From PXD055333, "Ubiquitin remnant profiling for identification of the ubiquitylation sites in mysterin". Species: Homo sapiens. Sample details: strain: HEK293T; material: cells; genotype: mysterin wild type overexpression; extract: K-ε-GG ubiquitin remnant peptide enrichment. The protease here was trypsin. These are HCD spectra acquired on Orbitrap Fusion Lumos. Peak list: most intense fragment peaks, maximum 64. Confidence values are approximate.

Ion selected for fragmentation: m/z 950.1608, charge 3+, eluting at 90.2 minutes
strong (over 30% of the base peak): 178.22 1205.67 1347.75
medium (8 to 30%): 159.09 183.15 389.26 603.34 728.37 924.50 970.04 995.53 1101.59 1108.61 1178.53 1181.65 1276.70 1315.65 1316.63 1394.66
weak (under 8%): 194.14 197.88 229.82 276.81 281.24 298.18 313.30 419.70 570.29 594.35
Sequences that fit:
#1 STQSTLQAGLAADAWAAPIAMQIYK[+114.0429]K	leaning, 80%
#2 STQSTLQAGLAADAWAAPIAMQIYKK[+114.0429]	doubtful, 5%
Protein: Interleukin-1 receptor-associated kinase 1 (IRAK1, P51617)
Residues: 451-476
Taxon: Homo sapiens
Precursor neutral mass: 2847.461 Da
Peak identities for the first candidate:
* 159.09 = immonium W
* 603.34 = y9^2
* 728.37 = b7-H2O
* 924.50 = y6
* 995.53 = y7
* 1108.61 = y8
* 1205.67 = y9
* 1276.70 = y10
* 1315.65 = b14
* 1347.75 = y11